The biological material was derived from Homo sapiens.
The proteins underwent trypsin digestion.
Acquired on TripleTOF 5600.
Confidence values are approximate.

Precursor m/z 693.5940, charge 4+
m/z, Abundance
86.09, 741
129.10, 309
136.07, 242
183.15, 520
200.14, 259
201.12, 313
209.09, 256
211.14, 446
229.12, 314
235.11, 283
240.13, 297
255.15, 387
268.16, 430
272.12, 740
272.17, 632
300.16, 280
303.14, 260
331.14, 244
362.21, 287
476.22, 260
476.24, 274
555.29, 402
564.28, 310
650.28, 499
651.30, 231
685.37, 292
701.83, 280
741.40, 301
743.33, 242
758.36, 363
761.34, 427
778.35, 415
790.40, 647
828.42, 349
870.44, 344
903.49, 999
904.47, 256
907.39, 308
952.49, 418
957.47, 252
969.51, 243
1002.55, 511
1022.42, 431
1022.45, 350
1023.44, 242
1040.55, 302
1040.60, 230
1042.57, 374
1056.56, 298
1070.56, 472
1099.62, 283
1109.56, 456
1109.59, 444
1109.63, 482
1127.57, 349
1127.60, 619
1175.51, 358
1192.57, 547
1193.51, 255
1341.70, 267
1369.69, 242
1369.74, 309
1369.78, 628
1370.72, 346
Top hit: WLSTRPEVASIEPLGLDEQQC(+57.02)SQK
Conf.: strong, 90%
Modifications: carbamidomethylation on C21
Intensity explained: 33%
Bonds covered: 12 of 23
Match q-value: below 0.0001
Protein match: Nuclear pore membrane glycoprotein 210 (NUP210, Q8TEM1)
Position in protein: 56-79
Taxon: Homo sapiens
Order not shown by the fragments: W1-L2, S3-P6, I11-E12, P13-L16, Q20-C21, S22-K24
Ions assigned:
268.16 internal PLG
272.17 a2
300.16 b2
362.21 y3
555.29 b10-H2O^2+
564.28 b10^2+
650.28 y5
685.37 b12^2+
701.83 y12^2+
741.40 b6
761.34 y6-NH3
778.35 y6
870.44 b7
907.39 y7
952.49 b8-NH3
969.51 b8
1022.42 y8
1040.55 b9
1109.56 b10-H2O
1127.57 b10
1175.51 y10-NH3
1369.69 b12